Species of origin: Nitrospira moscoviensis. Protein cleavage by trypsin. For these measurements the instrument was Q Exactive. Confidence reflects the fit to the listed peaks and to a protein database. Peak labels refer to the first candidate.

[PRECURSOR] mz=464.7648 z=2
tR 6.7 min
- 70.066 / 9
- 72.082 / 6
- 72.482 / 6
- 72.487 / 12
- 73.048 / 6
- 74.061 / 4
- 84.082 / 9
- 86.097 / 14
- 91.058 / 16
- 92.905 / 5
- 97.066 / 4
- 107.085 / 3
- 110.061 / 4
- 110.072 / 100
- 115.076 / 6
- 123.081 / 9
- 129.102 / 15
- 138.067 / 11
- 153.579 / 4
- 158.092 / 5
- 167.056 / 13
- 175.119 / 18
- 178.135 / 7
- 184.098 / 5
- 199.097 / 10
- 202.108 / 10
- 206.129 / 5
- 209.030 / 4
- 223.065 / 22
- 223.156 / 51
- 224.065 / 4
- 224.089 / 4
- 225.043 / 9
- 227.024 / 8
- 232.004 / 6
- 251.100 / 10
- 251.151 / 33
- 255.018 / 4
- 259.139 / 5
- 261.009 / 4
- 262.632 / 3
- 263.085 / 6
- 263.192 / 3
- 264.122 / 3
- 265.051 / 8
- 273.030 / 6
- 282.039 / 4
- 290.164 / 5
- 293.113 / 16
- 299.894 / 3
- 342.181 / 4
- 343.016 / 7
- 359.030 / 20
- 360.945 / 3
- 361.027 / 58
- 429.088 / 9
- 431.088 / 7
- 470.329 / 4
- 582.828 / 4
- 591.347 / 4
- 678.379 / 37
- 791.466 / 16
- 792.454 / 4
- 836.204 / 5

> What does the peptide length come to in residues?
8 residues long.

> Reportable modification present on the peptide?
None.

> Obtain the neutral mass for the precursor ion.
Neutral mass = 2 × (m/z − 1.00728) = 927.515 Da.

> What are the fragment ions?
T immonium 74.06
L/I immonium 86.10
H immonium 110.07
y1-NH3 158.09
y1 175.12
a2 223.16
b2 251.15
y2-NH3 259.14
y5 591.35
y6 678.38
y7 791.47

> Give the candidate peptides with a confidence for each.
HLSTITTR
Confidence in the match: confident, 98%

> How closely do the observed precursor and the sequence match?
The deviation from the calculated m/z of 464.7642 is +1.4 ppm.